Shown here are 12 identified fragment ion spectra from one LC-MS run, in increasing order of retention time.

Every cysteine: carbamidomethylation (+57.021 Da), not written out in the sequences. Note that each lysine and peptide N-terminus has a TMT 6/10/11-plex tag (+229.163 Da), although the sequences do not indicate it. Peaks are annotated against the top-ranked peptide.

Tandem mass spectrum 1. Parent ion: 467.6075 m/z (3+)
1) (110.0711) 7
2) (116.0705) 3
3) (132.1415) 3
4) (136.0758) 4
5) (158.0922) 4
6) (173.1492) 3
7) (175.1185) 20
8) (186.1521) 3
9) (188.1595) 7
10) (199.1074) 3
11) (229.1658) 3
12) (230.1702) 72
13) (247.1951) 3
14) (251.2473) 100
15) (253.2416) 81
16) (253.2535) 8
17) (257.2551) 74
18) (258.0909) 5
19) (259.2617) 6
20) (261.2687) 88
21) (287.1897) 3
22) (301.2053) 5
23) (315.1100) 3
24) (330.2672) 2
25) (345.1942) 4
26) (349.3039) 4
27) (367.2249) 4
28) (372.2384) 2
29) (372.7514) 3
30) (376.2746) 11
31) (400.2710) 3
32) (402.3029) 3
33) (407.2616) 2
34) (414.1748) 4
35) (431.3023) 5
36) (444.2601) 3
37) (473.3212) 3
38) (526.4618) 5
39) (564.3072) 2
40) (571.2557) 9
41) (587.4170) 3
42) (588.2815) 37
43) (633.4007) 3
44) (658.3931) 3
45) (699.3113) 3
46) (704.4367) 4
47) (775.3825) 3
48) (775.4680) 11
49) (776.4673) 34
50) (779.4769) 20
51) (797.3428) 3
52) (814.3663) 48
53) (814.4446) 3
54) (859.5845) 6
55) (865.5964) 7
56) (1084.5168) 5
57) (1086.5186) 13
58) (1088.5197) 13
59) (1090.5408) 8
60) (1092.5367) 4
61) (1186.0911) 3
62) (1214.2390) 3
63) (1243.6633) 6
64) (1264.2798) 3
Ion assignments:
y(1) 175.1185
y(5) 588.2815
y(7) 814.3663
b(1) 587.4170
b(3)^2 407.2616
b(6)^2 564.3072
y(1)-17 158.0922
y(5)-17 571.2557
y(6)-18 699.3113
y(7)-17 797.3428
Top candidate: KPEPCGVR
Assignment confidence: very likely, 90%
Taxon: Mytilus galloprovincialis

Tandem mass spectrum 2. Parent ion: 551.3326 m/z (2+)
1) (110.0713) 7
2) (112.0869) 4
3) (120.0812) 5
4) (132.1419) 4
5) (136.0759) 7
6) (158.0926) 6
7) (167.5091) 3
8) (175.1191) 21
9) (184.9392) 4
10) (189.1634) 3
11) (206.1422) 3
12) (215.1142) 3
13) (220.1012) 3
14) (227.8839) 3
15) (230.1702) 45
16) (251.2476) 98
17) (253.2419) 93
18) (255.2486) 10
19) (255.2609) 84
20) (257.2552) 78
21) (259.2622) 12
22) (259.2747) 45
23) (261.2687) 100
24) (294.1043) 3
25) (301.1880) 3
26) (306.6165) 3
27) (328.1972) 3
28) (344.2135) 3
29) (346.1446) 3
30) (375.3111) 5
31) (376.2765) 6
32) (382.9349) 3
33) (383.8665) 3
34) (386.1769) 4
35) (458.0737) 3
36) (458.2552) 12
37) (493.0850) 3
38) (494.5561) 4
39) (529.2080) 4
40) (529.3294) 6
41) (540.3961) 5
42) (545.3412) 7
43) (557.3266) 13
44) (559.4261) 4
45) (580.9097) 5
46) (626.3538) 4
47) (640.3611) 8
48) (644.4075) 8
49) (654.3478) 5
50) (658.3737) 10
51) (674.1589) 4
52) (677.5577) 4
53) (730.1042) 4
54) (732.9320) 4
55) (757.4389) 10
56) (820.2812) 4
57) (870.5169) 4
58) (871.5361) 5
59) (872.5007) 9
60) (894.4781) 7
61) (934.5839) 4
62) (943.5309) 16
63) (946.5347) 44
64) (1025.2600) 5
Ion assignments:
y(1) 175.1191
y(5) 545.3412
y(6) 644.4075
b(1) 344.2135
b(2) 458.2552
b(3) 557.3266
b(4) 658.3737
b(5) 757.4389
b(6) 870.5169
y(1)-17 158.0926
y(2)-17 215.1142
y(3)-17 328.1972
b(4)-18 640.3611
a(3) 529.3294
Imm-R-17 112.0869
cleaved tag 230.1702
Top candidate: NNVTVLGR
Assignment confidence: very likely, 90%

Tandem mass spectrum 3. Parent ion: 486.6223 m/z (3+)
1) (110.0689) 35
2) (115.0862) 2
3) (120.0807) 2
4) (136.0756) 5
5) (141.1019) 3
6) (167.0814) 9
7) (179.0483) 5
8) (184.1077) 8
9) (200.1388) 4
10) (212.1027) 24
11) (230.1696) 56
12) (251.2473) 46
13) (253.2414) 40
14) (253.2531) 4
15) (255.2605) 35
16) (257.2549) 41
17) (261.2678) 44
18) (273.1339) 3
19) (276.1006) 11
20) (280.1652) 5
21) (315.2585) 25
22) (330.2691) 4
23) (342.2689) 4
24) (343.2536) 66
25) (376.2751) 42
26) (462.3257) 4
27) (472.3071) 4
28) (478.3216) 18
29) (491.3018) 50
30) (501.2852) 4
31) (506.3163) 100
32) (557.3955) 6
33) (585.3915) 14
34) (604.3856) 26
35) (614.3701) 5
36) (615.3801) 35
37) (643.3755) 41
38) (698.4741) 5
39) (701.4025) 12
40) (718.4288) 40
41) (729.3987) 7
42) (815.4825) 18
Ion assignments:
y(1) 376.2751
y(2) 491.3018
y(3) 604.3856
y(4) 718.4288
y(5) 815.4825
b(1) 343.2536
b(2) 506.3163
b(3) 643.3755
y(4)-17 701.4025
a(1) 315.2585
a(2) 478.3216
a(3) 615.3801
internal PN-28 184.1077
internal PN 212.1027
Imm-H 110.0689
Imm-Y 136.0756
cleaved tag 230.1696
Top candidate: IYHPNIDK
Assignment confidence: near certain, 99%
Taxon: Mytilus galloprovincialis

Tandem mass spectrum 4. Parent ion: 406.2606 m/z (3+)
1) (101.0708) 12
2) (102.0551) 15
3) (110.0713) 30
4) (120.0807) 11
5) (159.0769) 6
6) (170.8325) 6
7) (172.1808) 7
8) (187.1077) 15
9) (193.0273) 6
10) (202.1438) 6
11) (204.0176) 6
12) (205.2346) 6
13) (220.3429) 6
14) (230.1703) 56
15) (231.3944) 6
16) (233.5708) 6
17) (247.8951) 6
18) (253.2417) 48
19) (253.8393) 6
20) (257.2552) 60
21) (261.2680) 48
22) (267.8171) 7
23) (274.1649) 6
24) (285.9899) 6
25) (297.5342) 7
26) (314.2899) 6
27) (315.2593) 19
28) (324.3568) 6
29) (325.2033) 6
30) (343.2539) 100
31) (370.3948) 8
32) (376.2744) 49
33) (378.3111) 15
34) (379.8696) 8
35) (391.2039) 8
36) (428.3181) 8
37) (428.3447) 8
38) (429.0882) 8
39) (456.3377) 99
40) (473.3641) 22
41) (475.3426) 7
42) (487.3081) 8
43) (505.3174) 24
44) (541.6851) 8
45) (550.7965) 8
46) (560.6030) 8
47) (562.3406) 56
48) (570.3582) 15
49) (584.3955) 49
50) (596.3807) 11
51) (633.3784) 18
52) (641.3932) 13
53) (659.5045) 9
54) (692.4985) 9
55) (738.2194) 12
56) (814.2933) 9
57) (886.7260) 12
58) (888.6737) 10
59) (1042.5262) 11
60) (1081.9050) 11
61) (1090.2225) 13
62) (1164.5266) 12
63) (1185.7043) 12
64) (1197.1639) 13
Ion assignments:
y(1) 376.2744
y(2) 505.3174
y(3) 562.3406
y(4) 633.3784
b(1) 343.2539
b(2) 456.3377
b(3) 584.3955
y(2)-18 487.3081
a(1) 315.2593
a(2) 428.3447
Imm-Q 101.0708
Imm-E 102.0551
cleaved tag 230.1703
Top candidate: LLQAGEK
Assignment confidence: near certain, 98%
Taxon: Mytilus galloprovincialis

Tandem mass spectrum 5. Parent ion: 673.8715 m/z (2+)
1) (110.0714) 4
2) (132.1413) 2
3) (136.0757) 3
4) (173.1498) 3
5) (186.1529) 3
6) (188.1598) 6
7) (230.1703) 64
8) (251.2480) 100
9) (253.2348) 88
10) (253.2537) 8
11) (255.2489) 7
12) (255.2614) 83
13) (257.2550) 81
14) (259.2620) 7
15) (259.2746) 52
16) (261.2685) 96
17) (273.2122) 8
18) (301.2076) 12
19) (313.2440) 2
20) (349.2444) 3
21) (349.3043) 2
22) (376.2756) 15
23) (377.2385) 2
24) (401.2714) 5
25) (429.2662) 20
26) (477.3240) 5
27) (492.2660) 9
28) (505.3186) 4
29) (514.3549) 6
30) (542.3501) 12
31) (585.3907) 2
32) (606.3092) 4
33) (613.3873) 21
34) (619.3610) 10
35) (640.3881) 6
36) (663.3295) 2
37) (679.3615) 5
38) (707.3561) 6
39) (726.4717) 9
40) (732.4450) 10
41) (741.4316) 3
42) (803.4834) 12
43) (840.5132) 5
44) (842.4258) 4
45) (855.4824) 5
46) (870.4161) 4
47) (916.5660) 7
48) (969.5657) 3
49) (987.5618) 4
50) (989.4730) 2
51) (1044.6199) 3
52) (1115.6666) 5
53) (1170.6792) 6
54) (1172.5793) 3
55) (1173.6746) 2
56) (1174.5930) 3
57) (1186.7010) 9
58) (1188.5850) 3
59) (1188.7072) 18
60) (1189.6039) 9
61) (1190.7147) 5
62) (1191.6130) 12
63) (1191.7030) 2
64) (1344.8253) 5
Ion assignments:
y(1) 376.2756
y(2) 477.3240
y(3) 640.3881
y(4) 741.4316
y(5) 855.4824
b(1) 377.2385
b(2) 492.2660
b(3) 606.3092
b(4) 707.3561
b(5) 870.4161
a(1) 349.2444
a(4) 679.3615
a(5) 842.4258
Imm-Y 136.0757
cleaved tag 230.1703
Top candidate: FDNTYTK
Assignment confidence: very likely, 90%
Taxon: Mytilus galloprovincialis

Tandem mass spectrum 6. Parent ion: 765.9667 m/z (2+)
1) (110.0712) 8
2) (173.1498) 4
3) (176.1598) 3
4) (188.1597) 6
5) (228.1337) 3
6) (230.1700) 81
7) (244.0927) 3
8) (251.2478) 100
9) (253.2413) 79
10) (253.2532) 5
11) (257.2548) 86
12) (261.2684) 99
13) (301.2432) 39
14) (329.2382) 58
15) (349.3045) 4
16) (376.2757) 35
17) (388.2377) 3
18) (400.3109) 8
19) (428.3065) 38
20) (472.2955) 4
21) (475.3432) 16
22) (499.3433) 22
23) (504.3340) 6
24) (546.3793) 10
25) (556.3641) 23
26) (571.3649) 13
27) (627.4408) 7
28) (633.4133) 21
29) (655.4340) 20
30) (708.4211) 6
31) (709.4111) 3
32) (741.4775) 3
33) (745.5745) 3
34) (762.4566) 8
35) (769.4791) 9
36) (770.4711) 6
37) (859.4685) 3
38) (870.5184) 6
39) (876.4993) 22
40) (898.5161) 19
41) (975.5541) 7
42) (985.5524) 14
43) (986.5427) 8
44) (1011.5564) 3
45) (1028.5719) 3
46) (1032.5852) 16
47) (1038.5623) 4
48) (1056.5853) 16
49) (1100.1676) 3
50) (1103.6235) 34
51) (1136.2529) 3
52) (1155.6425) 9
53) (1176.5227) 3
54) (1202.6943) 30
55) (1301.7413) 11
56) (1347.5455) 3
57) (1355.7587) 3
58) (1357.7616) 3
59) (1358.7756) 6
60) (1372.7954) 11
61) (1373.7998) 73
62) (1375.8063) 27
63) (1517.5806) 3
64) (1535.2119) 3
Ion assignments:
y(1) 376.2757
y(2) 475.3432
y(3) 546.3793
y(4) 633.4133
y(5) 762.4566
y(6) 876.4993
y(8) 1032.5852
y(9) 1103.6235
y(10) 1202.6943
b(1) 329.2382
b(2) 428.3065
b(3) 499.3433
b(4) 556.3641
b(5) 655.4340
b(6) 769.4791
b(7) 898.5161
b(8) 985.5524
b(9) 1056.5853
b(10) 1155.6425
y(6)-17 859.4685
a(1) 301.2432
a(2) 400.3109
a(5) 627.4408
a(6) 741.4775
a(7) 870.5184
internal VAG 228.1337
internal NE 244.0927
cleaved tag 230.1700
Top candidate: VVAGVNESAVK
Assignment confidence: near certain, 99%
Taxon: Mytilus galloprovincialis

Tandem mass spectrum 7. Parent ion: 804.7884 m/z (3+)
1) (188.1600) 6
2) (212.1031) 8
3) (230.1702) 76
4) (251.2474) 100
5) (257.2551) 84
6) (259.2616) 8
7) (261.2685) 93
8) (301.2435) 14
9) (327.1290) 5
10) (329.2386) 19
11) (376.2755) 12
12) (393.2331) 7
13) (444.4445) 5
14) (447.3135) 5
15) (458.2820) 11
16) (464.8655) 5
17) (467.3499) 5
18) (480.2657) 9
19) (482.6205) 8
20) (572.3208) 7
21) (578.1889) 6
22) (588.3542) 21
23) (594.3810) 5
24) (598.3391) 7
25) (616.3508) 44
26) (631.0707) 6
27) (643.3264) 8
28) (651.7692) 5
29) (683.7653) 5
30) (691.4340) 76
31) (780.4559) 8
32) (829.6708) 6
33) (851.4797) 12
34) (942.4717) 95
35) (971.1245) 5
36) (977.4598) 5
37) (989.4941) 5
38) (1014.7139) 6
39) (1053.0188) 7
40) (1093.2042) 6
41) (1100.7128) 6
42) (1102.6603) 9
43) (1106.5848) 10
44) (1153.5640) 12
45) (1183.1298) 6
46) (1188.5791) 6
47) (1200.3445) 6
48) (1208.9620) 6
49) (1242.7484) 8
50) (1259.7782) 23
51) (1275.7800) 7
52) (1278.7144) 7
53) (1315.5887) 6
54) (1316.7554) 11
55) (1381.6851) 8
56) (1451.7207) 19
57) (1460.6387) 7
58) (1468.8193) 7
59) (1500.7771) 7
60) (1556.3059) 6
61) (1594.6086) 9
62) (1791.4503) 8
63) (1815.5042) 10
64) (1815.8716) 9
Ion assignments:
y(1) 376.2755
y(2) 447.3135
y(3) 594.3810
y(4) 691.4340
y(7) 1259.7782
b(1) 329.2386
b(2) 458.2820
b(4) 616.3508
b(7) 942.4717
b(9) 1153.5640
b(4)-18 598.3391
a(1) 301.2435
a(4) 588.3542
internal PND 327.1290
internal PNPNK 780.4559
cleaved tag 230.1702
Top candidate: VEGTPNDPNPNKPFAK
Assignment confidence: near certain, 99%

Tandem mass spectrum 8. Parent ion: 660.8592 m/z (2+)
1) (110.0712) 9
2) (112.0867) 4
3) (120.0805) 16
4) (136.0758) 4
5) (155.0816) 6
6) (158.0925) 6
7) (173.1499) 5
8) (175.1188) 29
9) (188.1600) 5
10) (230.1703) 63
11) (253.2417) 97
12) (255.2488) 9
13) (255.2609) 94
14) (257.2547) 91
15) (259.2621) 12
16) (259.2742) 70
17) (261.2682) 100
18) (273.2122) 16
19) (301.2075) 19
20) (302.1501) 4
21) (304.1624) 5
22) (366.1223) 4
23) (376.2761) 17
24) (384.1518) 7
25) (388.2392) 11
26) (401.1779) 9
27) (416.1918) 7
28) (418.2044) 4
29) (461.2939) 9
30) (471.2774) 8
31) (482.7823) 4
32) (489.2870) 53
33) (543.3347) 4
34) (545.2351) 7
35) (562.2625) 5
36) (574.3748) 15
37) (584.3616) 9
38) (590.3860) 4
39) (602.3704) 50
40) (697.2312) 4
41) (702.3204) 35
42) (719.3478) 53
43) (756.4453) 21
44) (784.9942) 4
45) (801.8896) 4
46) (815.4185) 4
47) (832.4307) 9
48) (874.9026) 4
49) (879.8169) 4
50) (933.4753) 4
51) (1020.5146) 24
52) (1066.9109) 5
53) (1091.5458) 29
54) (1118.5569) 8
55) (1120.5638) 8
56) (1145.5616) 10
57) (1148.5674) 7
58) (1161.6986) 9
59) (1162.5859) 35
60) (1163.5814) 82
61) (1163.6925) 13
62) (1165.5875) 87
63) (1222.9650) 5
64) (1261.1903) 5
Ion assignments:
y(1) 175.1188
y(2) 304.1624
y(3) 418.2044
y(6) 719.3478
y(7) 832.4307
y(8) 933.4753
y(9) 1020.5146
b(1) 301.2075
b(2) 388.2392
b(3) 489.2870
b(4) 602.3704
b(6) 756.4453
y(1)-17 158.0925
y(3)-17 401.1779
y(6)-17 702.3204
b(3)-18 471.2774
b(4)-18 584.3616
a(1) 273.2122
a(3) 461.2939
a(4) 574.3748
internal PGF 302.1501
internal PGFN 416.1918
internal PGFNE 545.2351
Imm-R-17 112.0867
Imm-F 120.0805
cleaved tag 230.1703
Top candidate: ASTIPGFNER
Assignment confidence: near certain, 99%
Taxon: Mytilus galloprovincialis

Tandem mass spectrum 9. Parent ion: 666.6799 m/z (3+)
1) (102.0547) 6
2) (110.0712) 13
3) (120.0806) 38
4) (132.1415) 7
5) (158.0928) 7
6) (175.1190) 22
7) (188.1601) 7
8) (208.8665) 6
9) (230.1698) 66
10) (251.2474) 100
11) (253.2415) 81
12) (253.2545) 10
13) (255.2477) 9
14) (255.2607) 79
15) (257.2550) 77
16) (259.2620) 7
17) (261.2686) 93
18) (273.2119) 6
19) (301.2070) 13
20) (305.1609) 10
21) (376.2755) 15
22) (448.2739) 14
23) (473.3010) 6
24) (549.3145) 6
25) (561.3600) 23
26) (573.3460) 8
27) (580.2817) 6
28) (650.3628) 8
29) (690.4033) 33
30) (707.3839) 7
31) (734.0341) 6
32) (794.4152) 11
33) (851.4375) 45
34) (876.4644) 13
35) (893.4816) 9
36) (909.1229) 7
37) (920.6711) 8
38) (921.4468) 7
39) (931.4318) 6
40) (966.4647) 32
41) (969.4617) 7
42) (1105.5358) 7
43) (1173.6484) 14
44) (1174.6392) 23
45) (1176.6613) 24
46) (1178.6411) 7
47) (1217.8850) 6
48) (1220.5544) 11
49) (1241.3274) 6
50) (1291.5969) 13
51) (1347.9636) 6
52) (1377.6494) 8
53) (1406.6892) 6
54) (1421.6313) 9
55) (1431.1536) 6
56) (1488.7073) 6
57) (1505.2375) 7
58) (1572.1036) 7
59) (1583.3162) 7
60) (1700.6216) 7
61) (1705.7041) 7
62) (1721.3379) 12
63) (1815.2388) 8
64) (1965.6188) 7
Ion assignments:
y(1) 175.1190
y(4) 549.3145
y(5) 650.3628
y(6) 707.3839
y(7) 794.4152
y(8) 851.4375
y(9) 966.4647
b(1) 301.2070
b(2) 448.2739
b(3) 561.3600
b(4) 690.4033
b(6) 876.4644
y(1)-17 158.0928
y(2)-17 305.1609
y(10)-17 1105.5358
y(12)-17 1291.5969
a(1) 273.2119
Imm-E 102.0547
Imm-F 120.0806
cleaved tag 230.1698
Top candidate: AFLEADRDGSGTLNFR
Assignment confidence: near certain, 99%

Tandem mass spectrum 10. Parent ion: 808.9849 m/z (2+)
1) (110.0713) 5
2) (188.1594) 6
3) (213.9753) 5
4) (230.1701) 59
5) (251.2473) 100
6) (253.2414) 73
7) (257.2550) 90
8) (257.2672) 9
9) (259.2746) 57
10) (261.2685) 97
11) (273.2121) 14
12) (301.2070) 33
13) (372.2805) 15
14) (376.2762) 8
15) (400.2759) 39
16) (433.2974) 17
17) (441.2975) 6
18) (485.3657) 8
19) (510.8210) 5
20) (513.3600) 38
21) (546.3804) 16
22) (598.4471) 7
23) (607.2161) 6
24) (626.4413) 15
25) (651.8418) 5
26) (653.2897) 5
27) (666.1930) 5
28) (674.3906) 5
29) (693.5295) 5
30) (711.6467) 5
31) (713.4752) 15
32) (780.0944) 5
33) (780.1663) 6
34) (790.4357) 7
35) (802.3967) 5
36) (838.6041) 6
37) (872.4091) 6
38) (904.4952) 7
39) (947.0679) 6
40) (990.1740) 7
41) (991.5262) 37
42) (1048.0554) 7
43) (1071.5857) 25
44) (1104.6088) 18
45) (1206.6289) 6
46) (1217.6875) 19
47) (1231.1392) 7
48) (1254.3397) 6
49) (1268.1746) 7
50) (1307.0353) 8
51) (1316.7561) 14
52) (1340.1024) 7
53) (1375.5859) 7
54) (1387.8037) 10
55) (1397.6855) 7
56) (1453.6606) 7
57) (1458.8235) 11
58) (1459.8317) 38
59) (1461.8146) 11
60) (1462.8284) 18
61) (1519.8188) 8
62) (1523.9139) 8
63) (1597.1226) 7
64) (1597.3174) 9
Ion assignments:
y(1) 376.2762
y(2) 433.2974
y(3) 546.3804
y(6) 904.4952
y(7) 991.5262
y(8) 1104.6088
y(9) 1217.6875
y(10) 1316.7561
b(1) 301.2070
b(2) 400.2759
b(3) 513.3600
b(4) 626.4413
b(5) 713.4752
b(8) 1071.5857
a(1) 273.2121
a(2) 372.2805
a(3) 485.3657
a(4) 598.4471
cleaved tag 230.1701
Top candidate: AVLLSNEDLGK
Assignment confidence: near certain, 99%
Taxon: Mytilus galloprovincialis

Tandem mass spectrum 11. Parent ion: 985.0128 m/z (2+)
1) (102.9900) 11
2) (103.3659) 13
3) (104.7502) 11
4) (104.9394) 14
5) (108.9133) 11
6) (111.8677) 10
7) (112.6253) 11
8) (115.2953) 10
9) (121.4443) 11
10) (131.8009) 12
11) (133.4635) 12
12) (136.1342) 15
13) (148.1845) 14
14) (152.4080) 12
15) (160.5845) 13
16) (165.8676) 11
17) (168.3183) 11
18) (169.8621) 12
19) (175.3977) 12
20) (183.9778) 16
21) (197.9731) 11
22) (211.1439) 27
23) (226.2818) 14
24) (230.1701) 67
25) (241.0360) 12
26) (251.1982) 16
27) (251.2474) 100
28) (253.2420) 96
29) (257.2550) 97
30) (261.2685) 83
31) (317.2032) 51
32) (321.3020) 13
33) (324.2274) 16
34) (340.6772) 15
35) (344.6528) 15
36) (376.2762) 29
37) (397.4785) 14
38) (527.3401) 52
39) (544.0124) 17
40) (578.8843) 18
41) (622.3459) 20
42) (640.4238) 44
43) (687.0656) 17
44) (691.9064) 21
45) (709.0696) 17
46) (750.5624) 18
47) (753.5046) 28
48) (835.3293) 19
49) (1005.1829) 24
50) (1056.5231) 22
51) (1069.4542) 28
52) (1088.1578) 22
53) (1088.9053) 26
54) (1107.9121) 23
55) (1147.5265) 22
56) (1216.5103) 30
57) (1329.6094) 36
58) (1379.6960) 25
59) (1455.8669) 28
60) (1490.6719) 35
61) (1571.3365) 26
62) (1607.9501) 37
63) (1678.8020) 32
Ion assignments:
y(1) 376.2762
y(3) 622.3459
y(7) 1069.4542
y(8) 1216.5103
y(9) 1329.6094
b(1) 317.2032
b(3) 527.3401
b(4) 640.4238
b(5) 753.5046
cleaved tag 230.1701
Top candidate: SPLIIFGDCDMDK
Assignment confidence: near certain, 99%
Taxon: Mytilus galloprovincialis

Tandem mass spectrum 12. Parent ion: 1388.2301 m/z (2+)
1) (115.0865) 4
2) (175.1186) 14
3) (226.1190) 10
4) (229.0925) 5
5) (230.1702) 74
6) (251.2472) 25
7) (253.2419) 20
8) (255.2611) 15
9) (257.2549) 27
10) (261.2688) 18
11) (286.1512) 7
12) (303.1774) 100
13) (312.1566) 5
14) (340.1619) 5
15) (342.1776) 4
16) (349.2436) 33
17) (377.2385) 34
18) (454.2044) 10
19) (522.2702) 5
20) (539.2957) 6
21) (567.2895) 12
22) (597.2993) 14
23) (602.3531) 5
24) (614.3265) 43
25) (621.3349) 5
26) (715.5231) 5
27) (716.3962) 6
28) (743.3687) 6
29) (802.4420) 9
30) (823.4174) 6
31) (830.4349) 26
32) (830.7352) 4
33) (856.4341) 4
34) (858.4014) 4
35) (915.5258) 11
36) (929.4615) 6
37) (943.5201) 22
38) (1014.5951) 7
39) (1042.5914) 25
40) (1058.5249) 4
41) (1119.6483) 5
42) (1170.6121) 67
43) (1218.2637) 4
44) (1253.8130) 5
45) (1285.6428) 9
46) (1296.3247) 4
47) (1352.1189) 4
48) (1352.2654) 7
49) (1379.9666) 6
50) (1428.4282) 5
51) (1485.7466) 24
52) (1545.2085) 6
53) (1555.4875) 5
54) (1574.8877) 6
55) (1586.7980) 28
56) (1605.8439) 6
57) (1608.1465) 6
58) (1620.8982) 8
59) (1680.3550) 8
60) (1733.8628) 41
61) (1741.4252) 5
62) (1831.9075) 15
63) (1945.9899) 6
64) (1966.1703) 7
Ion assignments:
y(1) 175.1186
y(2) 303.1774
y(5) 614.3265
y(6) 743.3687
y(8) 929.4615
y(10) 1170.6121
y(11) 1285.6428
y(13) 1485.7466
y(14) 1586.7980
y(15) 1733.8628
b(1) 377.2385
b(3) 602.3531
b(4) 716.3962
b(5) 830.4349
b(6) 943.5201
b(7) 1042.5914
b(12) 1605.8439
y(2)-17 286.1512
y(5)-17 597.2993
a(1) 349.2436
a(5) 802.4420
a(6) 915.5258
a(7) 1014.5951
internal PQ 226.1190
internal NN 229.0925
internal PVD 312.1566
internal PQN 340.1619
internal NNL 342.1776
internal PQNN 454.2044
internal PQNNL 567.2895
cleaved tag 230.1702
Top candidate: FPQNNLVFTSIDIQSVEPVDQR
Assignment confidence: near certain, 99%

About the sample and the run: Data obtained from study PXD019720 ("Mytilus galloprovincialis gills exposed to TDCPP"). The sample originates from Mytilus galloprovincialis. The sample: run type: fraction series; material: gills; mixed conditions: control, solvent control (acetone) and TDCPP 10 µg/L at 7 and 28 days; extract: high pH reversed-phase peptide fraction; fraction: fraction 5. Digestion was done with trypsin. Instrument: LTQ Orbitrap Elite.